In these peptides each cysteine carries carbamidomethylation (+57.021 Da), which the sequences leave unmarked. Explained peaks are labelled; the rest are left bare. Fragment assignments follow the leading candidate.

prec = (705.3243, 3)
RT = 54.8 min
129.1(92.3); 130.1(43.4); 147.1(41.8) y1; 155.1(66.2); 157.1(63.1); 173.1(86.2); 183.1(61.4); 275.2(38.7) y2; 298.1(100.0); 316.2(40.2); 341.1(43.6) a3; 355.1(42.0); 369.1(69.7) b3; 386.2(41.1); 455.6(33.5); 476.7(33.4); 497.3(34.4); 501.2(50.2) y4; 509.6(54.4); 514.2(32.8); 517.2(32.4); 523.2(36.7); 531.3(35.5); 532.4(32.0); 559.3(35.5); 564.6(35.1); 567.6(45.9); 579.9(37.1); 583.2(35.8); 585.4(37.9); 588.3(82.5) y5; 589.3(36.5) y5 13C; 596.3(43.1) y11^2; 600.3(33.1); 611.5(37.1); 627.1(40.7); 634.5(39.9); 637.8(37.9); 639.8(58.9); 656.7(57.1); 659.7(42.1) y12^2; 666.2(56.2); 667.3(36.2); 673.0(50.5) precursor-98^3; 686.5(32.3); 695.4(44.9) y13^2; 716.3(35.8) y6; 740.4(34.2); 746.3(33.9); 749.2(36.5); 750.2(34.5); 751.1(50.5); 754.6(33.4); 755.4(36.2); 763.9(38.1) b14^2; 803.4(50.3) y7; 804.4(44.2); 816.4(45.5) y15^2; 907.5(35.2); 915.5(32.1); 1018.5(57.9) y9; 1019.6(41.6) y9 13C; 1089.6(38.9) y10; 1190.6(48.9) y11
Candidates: {"S(+79.97)NSDLQAQTASQSQSPEKK": "85%", "SNS(+79.97)DLQAQTASQSQSPEKK": "15%"}
Too few site-determining ions to place the modification firmly.
PTMs: phosphorylation on S1
Elemental formula: C81H137N26O38P
Calculated mass: 2112.9325 Da
Mass error: +8.8 ppm
Matched intensity: 31%
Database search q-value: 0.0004
From protein: Chromatin assembly factor 1 subunit A (RLF2, Q12495)
Species: Saccharomyces cerevisiae
Measured neutral mass: 2112.951 Da
Stretches of unproven order: S1-S3, L5-Q6, S11-Q12, P16-E17

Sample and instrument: Material from Saccharomyces cerevisiae was analysed. Digestion was done with trypsin. Measurements were performed with Orbitrap Fusion Lumos as the instrument. Fragments were measured at unit resolution, so match them within 0.5 m/z.